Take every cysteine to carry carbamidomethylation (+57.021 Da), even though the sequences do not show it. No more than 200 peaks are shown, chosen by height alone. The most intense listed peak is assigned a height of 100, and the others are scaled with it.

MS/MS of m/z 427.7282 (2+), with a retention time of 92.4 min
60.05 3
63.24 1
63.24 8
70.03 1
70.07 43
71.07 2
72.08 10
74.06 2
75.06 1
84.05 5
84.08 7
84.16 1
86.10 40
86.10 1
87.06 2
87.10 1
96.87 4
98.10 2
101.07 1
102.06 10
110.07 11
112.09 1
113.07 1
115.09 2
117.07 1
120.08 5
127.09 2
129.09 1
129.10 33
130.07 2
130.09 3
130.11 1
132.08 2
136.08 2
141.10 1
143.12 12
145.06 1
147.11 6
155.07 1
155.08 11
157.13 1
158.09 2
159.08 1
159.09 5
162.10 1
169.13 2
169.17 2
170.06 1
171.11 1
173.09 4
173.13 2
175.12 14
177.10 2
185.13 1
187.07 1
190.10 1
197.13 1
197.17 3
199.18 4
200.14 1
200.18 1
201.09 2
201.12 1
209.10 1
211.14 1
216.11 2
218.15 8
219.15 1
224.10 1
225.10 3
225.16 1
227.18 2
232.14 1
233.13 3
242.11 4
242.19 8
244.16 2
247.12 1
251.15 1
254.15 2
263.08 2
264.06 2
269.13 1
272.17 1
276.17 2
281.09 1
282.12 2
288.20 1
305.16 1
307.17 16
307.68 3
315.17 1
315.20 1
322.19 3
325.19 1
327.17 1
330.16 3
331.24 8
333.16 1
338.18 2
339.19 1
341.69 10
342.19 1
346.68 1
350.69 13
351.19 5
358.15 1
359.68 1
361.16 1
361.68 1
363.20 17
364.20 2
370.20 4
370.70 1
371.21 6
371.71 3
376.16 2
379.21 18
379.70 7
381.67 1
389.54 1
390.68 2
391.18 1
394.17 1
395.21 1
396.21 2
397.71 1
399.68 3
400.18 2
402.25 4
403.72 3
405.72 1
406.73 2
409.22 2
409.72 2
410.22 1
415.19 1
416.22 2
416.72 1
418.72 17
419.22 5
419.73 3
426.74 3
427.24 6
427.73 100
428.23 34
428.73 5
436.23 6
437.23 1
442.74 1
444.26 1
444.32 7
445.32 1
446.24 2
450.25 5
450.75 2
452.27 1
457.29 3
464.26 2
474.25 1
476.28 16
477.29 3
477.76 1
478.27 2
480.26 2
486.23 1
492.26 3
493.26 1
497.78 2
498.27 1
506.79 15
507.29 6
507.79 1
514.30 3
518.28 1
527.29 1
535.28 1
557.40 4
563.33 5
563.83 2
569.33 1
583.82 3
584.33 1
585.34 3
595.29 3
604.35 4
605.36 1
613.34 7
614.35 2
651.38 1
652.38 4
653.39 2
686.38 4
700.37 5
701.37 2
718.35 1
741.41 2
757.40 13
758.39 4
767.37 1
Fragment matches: 175.12: y1, 276.17: y2, 363.20: y3, 476.28: y4, 613.34: y5, 307.17: y5²⁺, 700.37: y6, 350.69: y6²⁺, 757.40: y7, 155.08: b2, 242.11: b3, 492.26: b5, 158.09: y1-NH3, 341.69: y6-H2O²⁺, 370.20: y7-H2O²⁺, 224.10: b3-H2O, 361.16: b4-H2O, 474.25: b5-H2O, 127.09: a2, 464.26: a5, 418.72: p-H2O²⁺, 427.73: p²⁺, 117.07: int. GS-CO, 145.06: int. GS, 173.13: int. IS-CO, 201.12: int. IS, 225.10: int. SH, 251.15: int. HI, 282.12: int. GSH, 338.18: int. SHI, 395.21: int. GSHI, 60.05: Imm-S, 70.07: Imm-P, 74.06: Imm-T, 86.10: Imm-L/I, 110.07: Imm-H, 112.09: Imm-R-NH3, 71.07: Imm-P+i, 87.10: Imm-L/I+i, 307.68: y5²⁺+i, 339.19: int. SHI+i, 342.19: y6-H2O²⁺+i, 364.20: y3+i, 370.70: y7-H2O²⁺+i, 419.22: p-H2O²⁺+i, 428.23: p²⁺+i, 428.73: p²⁺+2i, 477.29: y4+i, 614.35: y5+i, 701.37: y6+i, 758.39: y7+i
Candidate: PGSHISTR, probability 0.99
Modified residues: none; Monoisotopic mass: 853.4406 Da; Intensity explained: 52%; Backbone bonds with an ion: 7 of 7; Precursor neutral mass: 853.442 Da; Cleavage: one end was not made by the enzyme; Order not fixed by the main ion series: none

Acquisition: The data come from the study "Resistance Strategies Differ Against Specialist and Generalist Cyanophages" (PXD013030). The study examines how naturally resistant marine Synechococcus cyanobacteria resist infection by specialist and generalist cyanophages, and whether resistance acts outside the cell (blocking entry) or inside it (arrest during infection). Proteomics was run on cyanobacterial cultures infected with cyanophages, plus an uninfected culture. Protease used: trypsin. MS/MS on Q Exactive, fragmentation by HCD.